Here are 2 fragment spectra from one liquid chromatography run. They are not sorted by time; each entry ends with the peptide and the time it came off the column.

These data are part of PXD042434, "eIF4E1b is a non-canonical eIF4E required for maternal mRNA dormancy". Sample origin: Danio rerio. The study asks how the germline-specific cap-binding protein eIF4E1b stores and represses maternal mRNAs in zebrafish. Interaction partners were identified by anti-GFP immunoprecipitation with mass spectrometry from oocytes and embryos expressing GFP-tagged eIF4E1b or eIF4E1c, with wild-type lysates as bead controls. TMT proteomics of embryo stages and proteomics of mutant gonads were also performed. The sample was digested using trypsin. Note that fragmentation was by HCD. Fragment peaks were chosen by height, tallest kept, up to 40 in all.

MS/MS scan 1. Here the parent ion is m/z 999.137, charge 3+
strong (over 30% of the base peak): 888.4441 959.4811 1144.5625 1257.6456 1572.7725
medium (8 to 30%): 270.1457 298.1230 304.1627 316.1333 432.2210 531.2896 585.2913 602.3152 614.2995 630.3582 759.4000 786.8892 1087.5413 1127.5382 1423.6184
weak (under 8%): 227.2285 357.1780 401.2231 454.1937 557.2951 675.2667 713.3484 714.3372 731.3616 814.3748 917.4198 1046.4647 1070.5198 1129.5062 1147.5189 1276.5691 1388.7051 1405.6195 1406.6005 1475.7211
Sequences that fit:
1) SSLSNLEGEETFEPSMLGQAEEVVQER (0.99)
Fragment ions:
270.15 b3-H2O
298.12 int(PSM-H2O)
304.16 y2
316.13 int(PSM)
357.18 b4-H2O
432.22 y3
531.29 y4
585.29 b6-NH3
602.32 b6
614.30 int(PSMLGQ)
630.36 y5
713.35 b7-H2O
714.34 b7-NH3
731.36 b7
759.40 y6
786.89 y14^2
888.44 y7
917.42 b9
959.48 y8
1046.46 b10
1070.52 y9-NH3
1087.54 y9
1127.54 y10-NH3
1129.51 b11-H2O
1144.56 y10
1147.52 b11
1257.65 y11
1276.57 b12-H2O
1405.62 b13-H2O
1406.60 b13-NH3
1423.62 b13
1475.72 y13
1572.77 y14
Elution time: 109.3 minutes

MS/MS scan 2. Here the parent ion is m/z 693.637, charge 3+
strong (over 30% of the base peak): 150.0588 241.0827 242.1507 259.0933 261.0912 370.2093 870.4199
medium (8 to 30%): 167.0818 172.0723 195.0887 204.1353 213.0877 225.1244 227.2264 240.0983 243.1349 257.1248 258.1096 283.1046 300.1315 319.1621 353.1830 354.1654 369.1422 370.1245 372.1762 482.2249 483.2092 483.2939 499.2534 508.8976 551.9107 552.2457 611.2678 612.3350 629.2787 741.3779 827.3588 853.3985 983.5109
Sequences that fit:
1) IQQLEEELEEEQGNMEM (0.99)
Fragment ions:
150.06 y1
172.07 int(GN)
225.12 b2-NH3
240.10 int(EQ-H2O)
241.08 int(EE-H2O)
242.15 b2
243.13 int(LE)
257.12 int(QQ)
258.11 int(EQ)
259.09 int(EE)
261.09 y2-H2O
300.13 int(QGN)
353.18 b3-NH3
354.17 int(LEE-H2O)
370.21 b3
372.18 int(LEE)
483.29 b4
499.25 int(QQLE)
612.34 b5
741.38 b6
853.40 b7-NH3
870.42 b7
983.51 b8
Elution time: 104.4 minutes